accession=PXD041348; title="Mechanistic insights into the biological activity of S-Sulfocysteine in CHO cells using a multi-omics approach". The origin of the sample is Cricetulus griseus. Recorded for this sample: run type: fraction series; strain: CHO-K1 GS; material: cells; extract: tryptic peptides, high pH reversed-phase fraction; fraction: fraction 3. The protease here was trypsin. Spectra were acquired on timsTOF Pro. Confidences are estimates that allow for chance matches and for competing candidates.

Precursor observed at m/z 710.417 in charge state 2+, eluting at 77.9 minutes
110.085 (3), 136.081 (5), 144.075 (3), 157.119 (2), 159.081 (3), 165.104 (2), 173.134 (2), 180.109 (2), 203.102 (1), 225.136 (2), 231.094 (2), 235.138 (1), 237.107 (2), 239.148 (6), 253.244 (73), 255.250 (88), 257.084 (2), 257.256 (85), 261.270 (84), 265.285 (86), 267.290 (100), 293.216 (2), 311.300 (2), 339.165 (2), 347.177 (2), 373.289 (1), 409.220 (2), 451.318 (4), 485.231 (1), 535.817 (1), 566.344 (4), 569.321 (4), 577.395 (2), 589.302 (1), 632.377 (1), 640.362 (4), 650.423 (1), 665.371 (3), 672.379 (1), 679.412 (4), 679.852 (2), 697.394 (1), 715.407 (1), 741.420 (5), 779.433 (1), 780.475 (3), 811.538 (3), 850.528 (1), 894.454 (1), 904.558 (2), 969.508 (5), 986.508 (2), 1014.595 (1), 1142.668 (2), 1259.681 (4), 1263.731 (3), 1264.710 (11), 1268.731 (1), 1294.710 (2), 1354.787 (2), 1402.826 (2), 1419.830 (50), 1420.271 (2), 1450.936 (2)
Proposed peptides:
#1 [+304.2071]-TYATIDK[+304.2071] (confidence 90%)
Modified residues: a TMTpro tag on the N-terminus and a TMTpro tag on K7
Molecular formula: C52[13C]14H108N10[15N]4O19
Theoretical neutral mass: 1418.8266 Da
Matched intensity: 11%
Backbone bonds with an ion: 6 of 6
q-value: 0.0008
Precursor neutral mass: 1418.819 Da
Stretches of unproven order: none
What each peak is: {"451.32": "y1", "566.34": "y2", "569.32": "b2", "640.36": "b3", "741.42": "b4", "780.48": "y4", "969.51": "b6", "1014.60": "y6", "1419.83": "precursor"}